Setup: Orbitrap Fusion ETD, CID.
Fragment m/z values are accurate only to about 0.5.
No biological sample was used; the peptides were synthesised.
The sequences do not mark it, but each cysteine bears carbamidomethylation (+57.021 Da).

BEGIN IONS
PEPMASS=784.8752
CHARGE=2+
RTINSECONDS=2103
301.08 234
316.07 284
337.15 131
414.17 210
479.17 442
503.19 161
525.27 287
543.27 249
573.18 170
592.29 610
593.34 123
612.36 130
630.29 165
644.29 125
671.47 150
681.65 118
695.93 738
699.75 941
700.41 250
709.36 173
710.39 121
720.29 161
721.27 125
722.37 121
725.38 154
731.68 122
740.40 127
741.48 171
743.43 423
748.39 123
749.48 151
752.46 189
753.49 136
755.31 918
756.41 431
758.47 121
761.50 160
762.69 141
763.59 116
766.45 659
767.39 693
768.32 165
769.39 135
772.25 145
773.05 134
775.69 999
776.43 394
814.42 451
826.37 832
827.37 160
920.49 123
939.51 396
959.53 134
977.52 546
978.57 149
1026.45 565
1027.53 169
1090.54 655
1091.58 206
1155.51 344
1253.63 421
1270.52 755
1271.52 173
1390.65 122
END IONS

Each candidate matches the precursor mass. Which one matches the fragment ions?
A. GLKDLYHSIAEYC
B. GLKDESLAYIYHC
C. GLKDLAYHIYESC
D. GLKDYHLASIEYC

B, GLKDESLAYIYHC. b and y ion matches: 9 for A, 20 for B, 9 for C and 9 for D.

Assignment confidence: 99%
Ion assignments:
316.07 → y2
414.17 → b4
479.17 → y3
525.27 → b5-H2O
543.27 → b5
592.29 → y4
593.34 → y4 iso1
612.36 → b6-H2O
630.29 → b6
695.93 → b12²⁺
699.75 → y11²⁺
725.38 → b7-H2O
743.43 → b7
755.31 → y5
756.41 → y5 iso1
775.69 → parent-H2O²⁺
814.42 → b8
826.37 → y6
827.37 → y6 iso1
939.51 → y7
959.53 → b9-H2O
977.52 → b9
978.57 → b9 iso1
1026.45 → y8
1027.53 → y8 iso1
1090.54 → b10
1091.58 → b10 iso1
1155.51 → y9
1253.63 → b11
1270.52 → y10
1271.52 → y10 iso1
1390.65 → b12